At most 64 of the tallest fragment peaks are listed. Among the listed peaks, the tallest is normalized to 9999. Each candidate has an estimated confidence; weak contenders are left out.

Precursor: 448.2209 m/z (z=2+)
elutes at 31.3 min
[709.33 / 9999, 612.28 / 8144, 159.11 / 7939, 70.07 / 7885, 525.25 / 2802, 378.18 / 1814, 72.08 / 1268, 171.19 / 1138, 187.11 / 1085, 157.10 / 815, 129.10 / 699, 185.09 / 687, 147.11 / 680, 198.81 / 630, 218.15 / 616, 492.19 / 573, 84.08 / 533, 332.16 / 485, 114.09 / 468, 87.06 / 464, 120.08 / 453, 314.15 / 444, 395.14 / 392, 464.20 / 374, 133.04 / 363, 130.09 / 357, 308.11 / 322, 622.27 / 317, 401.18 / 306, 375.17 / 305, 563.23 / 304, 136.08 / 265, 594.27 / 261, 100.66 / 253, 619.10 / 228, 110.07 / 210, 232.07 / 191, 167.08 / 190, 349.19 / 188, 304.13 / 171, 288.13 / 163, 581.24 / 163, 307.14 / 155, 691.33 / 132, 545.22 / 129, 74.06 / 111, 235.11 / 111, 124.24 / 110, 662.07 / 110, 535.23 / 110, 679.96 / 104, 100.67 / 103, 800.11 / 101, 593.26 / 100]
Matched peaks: 70.07 (imm. P) | 72.08 (imm. V) | 84.08 (imm. K-NH3) | 120.08 (imm. F) | 129.10 (y1-H2O) | 130.09 (y1-NH3) | 133.04 (imm. C(cam)) | 147.11 (y1) | 157.10 (internal PS-CO) | 159.11 (a2) | 167.08 (internal PS-H2O) | 185.09 (internal PS) | 187.11 (b2) | 218.15 (y2) | 232.07 (internal C(+57.02)A) | 235.11 (internal SF) | 308.11 (internal FC(+57.02)) | 314.15 (internal PSF-H2O) | 332.16 (internal PSF) | 378.18 (y3) | 395.14 (internal SFC(+57.02)) | 492.19 (internal PSFC(+57.02)) | 525.25 (y4) | 563.23 (internal PSFC(+57.02)A) | 594.27 (y5-H2O) | 612.28 (y5) | 691.33 (y6-H2O) | 709.33 (y6)
Candidate peptides:
1. SVPSFC(+57.02)AK, very strong
Modifications: carbamidomethylation on C6; Error: +0.3 ppm; Intensity explained: 88%; Order not fixed by the main ion series: S1-V2

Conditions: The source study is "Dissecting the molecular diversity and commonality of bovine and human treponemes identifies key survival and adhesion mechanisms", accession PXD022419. The sample: organism: Treponema phagedenis; material: cell pellet. The protease here was trypsin. Acquisition instrument: Q Exactive.